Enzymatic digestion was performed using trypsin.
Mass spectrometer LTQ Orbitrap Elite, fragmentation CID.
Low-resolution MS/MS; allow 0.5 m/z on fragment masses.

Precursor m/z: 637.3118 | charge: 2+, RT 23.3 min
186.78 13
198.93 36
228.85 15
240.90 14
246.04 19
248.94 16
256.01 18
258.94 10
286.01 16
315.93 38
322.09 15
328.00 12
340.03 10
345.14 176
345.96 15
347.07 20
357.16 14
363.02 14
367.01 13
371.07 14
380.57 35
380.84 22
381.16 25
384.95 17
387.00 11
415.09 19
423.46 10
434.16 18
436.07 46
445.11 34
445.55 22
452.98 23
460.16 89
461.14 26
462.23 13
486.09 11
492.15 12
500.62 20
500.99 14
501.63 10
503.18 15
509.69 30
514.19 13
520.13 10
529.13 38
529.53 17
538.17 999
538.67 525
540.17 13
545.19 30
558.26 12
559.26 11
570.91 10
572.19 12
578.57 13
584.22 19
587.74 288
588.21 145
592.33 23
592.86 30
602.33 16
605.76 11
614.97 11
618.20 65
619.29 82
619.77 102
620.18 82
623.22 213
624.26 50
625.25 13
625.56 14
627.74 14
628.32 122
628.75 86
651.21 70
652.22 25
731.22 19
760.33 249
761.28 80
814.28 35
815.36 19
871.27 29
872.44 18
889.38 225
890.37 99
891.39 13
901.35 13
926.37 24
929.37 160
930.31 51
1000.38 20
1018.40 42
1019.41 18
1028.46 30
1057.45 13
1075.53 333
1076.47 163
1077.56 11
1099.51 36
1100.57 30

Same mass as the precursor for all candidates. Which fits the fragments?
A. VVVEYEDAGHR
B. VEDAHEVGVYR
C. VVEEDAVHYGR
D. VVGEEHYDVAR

Option D, VVGEEHYDVAR. Count of matched b and y ions: 5 for A, 6 for B, 8 for C and 22 for D.

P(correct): 0.99
Peak identities: 345.14 is y3, 380.57 is y6++, 445.11 is y7++, 460.16 is y4, 461.14 is y4 isotope, 509.69 is y8++, 538.17 is y9++, 587.74 is y10++, 623.22 is y5, 624.26 is y5 isotope, 628.32 is parent-H2O++, 651.21 is b6, 652.22 is b6 isotope, 760.33 is y6, 761.28 is y6 isotope, 814.28 is b7, 815.36 is b7 isotope, 871.27 is y7-H2O, 872.44 is y7-H2O isotope, 889.38 is y7, 890.37 is y7 isotope, 929.37 is b8, 930.31 is b8 isotope, 1018.40 is y8, 1019.41 is y8 isotope, 1028.46 is b9, 1075.53 is y9, 1076.47 is y9 isotope, 1099.51 is b10, 1100.57 is b10 isotope